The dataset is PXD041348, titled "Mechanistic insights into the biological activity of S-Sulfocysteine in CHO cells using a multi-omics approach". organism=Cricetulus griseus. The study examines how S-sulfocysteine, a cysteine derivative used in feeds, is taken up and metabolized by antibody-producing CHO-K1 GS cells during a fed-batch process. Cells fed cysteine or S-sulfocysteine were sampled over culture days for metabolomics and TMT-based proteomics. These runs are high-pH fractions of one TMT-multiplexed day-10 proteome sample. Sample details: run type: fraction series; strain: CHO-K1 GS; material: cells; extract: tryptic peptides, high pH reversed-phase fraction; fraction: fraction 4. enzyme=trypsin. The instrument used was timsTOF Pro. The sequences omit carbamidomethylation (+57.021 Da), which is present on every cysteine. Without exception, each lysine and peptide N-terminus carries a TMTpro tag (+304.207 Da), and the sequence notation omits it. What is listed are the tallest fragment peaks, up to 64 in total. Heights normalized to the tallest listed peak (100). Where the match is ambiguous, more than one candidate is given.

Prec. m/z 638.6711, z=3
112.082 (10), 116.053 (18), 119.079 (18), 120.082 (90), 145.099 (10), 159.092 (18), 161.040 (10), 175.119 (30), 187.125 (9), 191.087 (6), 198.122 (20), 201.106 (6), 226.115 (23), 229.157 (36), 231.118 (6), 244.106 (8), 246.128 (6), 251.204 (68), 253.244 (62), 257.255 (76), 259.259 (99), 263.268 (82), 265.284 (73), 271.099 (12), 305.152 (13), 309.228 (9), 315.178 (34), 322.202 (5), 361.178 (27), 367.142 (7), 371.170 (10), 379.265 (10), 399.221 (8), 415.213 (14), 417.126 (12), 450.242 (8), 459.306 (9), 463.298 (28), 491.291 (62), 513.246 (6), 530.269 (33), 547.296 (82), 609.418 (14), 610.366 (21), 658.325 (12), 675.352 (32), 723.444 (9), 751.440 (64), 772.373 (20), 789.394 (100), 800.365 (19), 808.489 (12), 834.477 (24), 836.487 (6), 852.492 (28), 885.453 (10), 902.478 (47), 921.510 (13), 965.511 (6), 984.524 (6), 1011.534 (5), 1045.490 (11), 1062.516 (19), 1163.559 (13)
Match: WFLTCINQPQFR
Conf.: 99%
Formula: C83[13C]7H133N21[15N]2O21S; Calculated mass: 1912.9943 Da; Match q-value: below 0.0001; Order not shown by the fragments: F2-L3, Q10-F11
Fragment annotation: 789.394 (y6), 120.082 (F immonium), 547.296 (y4), 751.440 (b3), 491.291 (b1), 902.478 (y7), 530.269 (y4-NH3), 675.352 (y5), 175.119 (y1), 463.298 (a1), 852.492 (b4), 834.477 (b4-H2O), 226.115 (internal-QP), 610.366 (a2), 772.373 (y6-NH3), 198.122 (internal-QP-CO), 1062.516 (y8), 159.092 (W immonium), 1163.559 (y9), 658.325 (y5-NH3), 1045.490 (y8-NH3), 885.453 (y7-NH3), 723.444 (a3), 450.242 (y3)